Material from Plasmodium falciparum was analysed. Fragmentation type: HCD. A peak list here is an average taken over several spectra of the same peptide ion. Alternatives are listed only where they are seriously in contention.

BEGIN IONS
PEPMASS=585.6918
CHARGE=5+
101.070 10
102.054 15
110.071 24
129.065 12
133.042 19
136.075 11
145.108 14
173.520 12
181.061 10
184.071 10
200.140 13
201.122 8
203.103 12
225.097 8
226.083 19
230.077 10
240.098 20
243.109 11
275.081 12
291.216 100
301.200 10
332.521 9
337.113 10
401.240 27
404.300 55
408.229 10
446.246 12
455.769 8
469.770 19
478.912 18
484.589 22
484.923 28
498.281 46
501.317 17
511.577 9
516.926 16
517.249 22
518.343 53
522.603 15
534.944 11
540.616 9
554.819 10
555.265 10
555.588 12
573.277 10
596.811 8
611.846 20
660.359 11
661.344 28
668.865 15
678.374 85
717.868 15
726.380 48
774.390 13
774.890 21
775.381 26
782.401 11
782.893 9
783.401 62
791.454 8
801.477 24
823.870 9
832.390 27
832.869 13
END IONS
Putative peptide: [iTRAQ4plex]-SK[iTRAQ4plex]IS[Phospho]DHGLNNDNVEQNIC[Carbamidomethyl]NLK[iTRAQ4plex] [toss-up] / [iTRAQ4plex]-S[Phospho]K[iTRAQ4plex]ISDHGLNNDNVEQNIC[Carbamidomethyl]NLK[iTRAQ4plex] [toss-up]
Assigned peaks, taking the likeliest candidate: y(1) 291.22, y(2) 404.30, y(3) 518.34, y(4) 678.37, y(5) 791.45, b(10) 3+ 478.91, b(11) 3+ 517.25, b(12) 2+ 832.39, b(12) 3+ 555.27, y(3)-NH3 501.32, y(4)-H2O 660.36, y(4)-NH3 661.34, b(5)-H3PO4 801.48, b(5)-H3PO4 2+ 401.24, b(6)-H3PO4 2+ 469.77, b(7)-H3PO4 2+ 498.28, b(8)-H3PO4 2+ 554.82, b(9)-H3PO4 2+ 611.85, b(10)-H3PO4 2+ 668.87, b(11)-H3PO4 2+ 726.38, b(12)-H3PO4 2+ 783.40, b(12)-NH3 2+ 823.87, internal ND 230.08, internal QN 243.11, internal C[Carbamidomethyl]N 275.08, immonium Q 101.07, immonium E 102.05, immonium H 110.07, immonium C(cam) 133.04, whole tag 145.11